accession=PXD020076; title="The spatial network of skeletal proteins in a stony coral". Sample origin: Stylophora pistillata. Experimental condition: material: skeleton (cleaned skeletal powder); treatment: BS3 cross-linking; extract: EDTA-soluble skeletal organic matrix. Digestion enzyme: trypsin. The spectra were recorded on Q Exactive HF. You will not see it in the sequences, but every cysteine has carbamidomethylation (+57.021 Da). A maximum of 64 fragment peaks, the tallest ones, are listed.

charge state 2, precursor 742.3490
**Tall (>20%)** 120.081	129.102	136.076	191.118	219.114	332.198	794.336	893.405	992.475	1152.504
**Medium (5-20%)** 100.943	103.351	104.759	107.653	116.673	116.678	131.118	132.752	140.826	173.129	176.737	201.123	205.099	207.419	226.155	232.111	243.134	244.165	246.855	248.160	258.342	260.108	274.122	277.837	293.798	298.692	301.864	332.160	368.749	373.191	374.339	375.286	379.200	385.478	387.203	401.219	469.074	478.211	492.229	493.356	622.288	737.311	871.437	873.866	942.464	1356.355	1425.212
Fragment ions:
* 248.160 = y2
* 379.200 = y3
* 622.288 = y5
* 737.311 = y6
* 794.336 = y7
* 893.405 = y8
* 992.475 = y9
* 1152.504 = y10
* 219.114 = b2
* 332.198 = b3
* 492.229 = b4
* 129.102 = y1-H2O
* 191.118 = a2
* 232.111 = int CV-CO
* 260.108 = int CV
* 274.122 = int IC
* 373.191 = int ICV
* 120.081 = F immonium
Top candidate: AFICVVGDDQMTK
Estimated confidence: 99%
Other possibilities: n/a
Modified residues: only the fixed ones
Error: -0.8 ppm
Backbone bonds with an ion: 9 of 12
Taxon: Stylophora pistillata
Measured neutral mass: 1482.683 Da